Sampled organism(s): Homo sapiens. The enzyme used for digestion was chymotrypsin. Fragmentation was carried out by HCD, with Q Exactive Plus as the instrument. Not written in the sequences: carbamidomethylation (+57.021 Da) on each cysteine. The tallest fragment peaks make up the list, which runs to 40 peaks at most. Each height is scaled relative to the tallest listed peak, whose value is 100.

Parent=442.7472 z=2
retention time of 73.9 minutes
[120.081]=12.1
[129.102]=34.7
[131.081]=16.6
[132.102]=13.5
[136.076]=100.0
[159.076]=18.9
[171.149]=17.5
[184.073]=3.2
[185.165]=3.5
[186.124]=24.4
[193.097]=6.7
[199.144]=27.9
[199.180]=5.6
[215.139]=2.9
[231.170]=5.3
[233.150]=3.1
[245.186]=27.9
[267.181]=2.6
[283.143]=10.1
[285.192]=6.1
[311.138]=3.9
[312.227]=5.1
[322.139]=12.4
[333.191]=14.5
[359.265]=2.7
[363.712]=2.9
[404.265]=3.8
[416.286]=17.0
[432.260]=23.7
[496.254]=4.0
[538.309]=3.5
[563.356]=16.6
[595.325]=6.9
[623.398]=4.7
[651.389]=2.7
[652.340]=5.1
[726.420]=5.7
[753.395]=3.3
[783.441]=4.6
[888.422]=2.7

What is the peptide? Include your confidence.
1. TGYFGKVL - near certain, 99%

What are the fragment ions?
120.081 is imm F, 131.081 is a2, 132.102 is y1, 136.076 is imm Y, 159.076 is b2, 186.124 is internal GK, 231.170 is y2, 283.143 is internal YF-CO, 285.192 is internal GKV, 311.138 is internal YF, 322.139 is b3, 333.191 is internal FGK, 359.265 is y3, 363.712 is y6++, 416.286 is y4, 432.260 is internal FGKV, 496.254 is internal YFGK, 563.356 is y5, 726.420 is y6, 753.395 is b7, 783.441 is y7

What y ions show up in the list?
y1, y2, y3, y4, y5, y6 and y7.

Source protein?
WD repeat domain phosphoinositide-interacting protein 2 (WIPI2, Q9Y4P8), residues 292 to 299.